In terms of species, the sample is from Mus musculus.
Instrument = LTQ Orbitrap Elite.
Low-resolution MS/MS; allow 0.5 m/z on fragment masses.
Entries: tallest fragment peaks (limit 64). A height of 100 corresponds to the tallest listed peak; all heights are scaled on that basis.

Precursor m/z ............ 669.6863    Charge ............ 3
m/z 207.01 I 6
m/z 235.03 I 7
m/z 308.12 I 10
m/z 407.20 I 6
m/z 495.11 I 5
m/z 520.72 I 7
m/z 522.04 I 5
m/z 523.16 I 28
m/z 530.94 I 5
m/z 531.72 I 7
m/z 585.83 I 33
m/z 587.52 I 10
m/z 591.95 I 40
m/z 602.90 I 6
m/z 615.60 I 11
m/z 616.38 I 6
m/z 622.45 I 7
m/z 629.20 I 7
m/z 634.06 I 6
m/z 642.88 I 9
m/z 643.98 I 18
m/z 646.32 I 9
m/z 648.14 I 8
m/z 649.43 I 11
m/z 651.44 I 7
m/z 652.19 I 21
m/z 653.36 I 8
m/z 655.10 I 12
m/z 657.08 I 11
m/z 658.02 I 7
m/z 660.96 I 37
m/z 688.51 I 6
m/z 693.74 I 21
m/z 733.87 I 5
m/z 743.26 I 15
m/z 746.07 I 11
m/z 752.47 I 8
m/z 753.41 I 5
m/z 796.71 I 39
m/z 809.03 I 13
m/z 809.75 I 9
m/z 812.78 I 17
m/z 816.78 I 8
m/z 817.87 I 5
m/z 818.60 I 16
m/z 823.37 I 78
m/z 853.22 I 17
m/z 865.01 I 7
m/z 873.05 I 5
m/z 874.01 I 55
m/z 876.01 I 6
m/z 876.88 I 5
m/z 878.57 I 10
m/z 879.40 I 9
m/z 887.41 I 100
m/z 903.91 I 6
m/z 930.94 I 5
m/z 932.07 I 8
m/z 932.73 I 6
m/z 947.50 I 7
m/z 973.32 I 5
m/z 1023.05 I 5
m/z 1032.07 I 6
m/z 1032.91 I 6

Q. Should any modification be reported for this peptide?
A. Yes. What should be reported: carbamidomethylation on C4.

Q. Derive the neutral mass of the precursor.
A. The neutral mass is 2006.037 Da, from (m/z − 1.00728) × 3.

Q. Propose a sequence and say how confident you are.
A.
1) AYQC[+57.0215]VVLLQSKNPDIMK (high, 99%)

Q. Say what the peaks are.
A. {"207.01": "a_2", "235.03": "b_2", "523.16": "b_4", "530.94": "y_9++", "587.52": "y_10++", "591.95": "y_15+++", "622.45": "b_5", "643.98": "y_11++", "646.32": "b_11++ or y_16+++", "693.74": "y_12++ or b_12-H2O++", "743.26": "y_13++", "809.03": "b_14++", "823.37": "y_14++", "887.41": "y_15++", "930.94": "b_16++", "947.50": "b_8"}

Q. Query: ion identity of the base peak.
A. m/z 887.41 is y_15++: the last 15 residues (QCVVLLQSKNPDIMK), charge 2+.

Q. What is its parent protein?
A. Arginine--tRNA ligase, cytoplasmic (Rars1, Q9D0I9), residues 290 to 306.

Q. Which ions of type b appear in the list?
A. b2, b4, b5, b8, b14 and b16.

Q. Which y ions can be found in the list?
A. y9, y10, y11, y13, y14 and y15.